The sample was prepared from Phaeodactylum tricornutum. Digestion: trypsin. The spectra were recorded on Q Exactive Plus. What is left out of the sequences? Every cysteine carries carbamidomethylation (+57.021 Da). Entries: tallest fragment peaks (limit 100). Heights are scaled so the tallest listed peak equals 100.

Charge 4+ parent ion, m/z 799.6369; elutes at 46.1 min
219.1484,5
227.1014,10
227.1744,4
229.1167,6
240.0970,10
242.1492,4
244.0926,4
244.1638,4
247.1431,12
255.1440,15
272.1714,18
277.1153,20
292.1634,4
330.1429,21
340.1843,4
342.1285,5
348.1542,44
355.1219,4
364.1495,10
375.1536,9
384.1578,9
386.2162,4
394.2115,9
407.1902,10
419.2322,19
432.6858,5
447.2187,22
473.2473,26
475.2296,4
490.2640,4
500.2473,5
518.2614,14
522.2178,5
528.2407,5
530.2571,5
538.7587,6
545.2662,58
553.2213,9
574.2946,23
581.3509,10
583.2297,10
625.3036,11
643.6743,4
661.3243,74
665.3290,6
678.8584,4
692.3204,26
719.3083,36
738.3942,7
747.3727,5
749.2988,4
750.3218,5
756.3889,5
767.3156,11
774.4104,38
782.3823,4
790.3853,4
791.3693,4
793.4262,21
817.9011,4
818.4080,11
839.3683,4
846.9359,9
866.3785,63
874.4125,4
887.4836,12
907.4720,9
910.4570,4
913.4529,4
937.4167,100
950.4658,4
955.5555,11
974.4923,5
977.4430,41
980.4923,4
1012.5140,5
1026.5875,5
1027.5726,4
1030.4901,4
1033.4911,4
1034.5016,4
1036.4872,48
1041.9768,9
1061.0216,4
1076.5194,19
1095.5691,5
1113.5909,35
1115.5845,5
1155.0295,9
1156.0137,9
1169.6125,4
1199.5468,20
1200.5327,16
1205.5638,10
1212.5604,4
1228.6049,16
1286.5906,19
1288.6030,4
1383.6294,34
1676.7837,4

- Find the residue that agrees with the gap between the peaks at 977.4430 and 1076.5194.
  The gap comes to 99.0764. The residue that fits is valine (V), residue mass 99.0684.

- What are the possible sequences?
    NSHPM[+15.9949]PSPLVEQDIDYKDPELLSTSNPR: 0.99

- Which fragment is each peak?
  255.1440 is y2-NH3, 272.1714 is y2, 340.1843 is int(PEL), 342.1285 is int(DPE), 375.1536 is b7-H2O++, 384.1578 is b7++, 386.2162 is y3, 407.1902 is int(DYK), 432.6858 is b8++, 473.2473 is y4, 522.2178 is int(DYKD), 530.2571 is b10-NH3++, 538.7587 is b10++, 574.2946 is y5, 583.2297 is b5, 661.3243 is y6, 678.8584 is y12++, 749.2988 is b7-H2O, 756.3889 is y7-H2O, 767.3156 is b7, 774.4104 is y7, 817.9011 is y14++, 887.4836 is y8, 913.4529 is b9-CH4SO, 977.4430 is b9, 1041.9768 is b18++, 1076.5194 is b10, 1095.5691 is y10-H2O, 1113.5909 is y10, 1155.0295 is b20++, 1205.5638 is b11, 1228.6049 is y11, 1676.7837 is b15

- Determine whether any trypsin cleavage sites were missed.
  The number of missed sites is 1: after K17.

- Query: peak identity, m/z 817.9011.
  The ion y14++ accounts for m/z 817.9011: the last 14 residues (DYKDPELLSTSNPR), charge 2+.

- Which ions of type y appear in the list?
  y2, y3, y4, y5, y6, y7, y8, y10, y11, y12 and y14.